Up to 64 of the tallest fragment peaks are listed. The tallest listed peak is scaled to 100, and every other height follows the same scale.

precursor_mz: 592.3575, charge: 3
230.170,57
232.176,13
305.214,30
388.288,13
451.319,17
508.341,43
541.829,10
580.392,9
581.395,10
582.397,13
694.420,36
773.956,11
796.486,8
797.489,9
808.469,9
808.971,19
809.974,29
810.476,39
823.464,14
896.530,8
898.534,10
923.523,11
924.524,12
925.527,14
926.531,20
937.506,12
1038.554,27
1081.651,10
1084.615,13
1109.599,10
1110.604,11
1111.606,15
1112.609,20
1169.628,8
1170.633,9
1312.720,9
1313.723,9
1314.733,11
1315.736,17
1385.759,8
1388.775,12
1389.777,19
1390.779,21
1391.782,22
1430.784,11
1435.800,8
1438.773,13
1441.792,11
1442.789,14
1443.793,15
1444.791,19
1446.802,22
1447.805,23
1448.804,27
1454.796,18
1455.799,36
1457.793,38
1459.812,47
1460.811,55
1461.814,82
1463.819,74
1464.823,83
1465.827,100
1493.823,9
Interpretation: (tmtpro)-K(tmtpro)TNEWGK(tmtpro) (high)
Elemental formula: C62[13C]21H134N14[15N]6O21
Monoisotopic mass: 1774.0559 Da
Error: -2.9 ppm
Share of listed intensity explained: 13%
Protein match: Collagen alpha-2(I) chain (COL1A2, P08123)
Protein positions: 1320-1326
Organism: Homo sapiens
Observed mass: 1774.051 Da
Residues whose order the peaks leave open: none
Explained peaks:
* 508.341 = y(2)
* 694.420 = y(3)
* 305.214 = intact tag
* 1038.554 = y(6)
* 451.319 = y(1)
* 823.464 = y(4)
* 937.506 = y(5)
* 1081.651 = b(4)

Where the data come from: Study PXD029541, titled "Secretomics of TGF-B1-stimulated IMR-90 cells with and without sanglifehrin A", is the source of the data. Sample organism: Homo sapiens. The study asks whether the natural product sanglifehrin A, which targets the collagen chaperone cyclophilin B, reduces collagen secretion by activated myofibroblasts. The secreted proteins of TGF-beta1-stimulated IMR-90 lung fibroblasts, with and without sanglifehrin A, were profiled by TMT-labelled quantitative proteomics. Each run holds a fraction of one multiplexed pool. The sample: strain: IMR-90; material: lung fibroblast culture supernatant (secretome); method: TMT multiplexed, Orbitrap Fusion Lumos; extract: tryptic peptides. The proteins underwent trypsin digestion.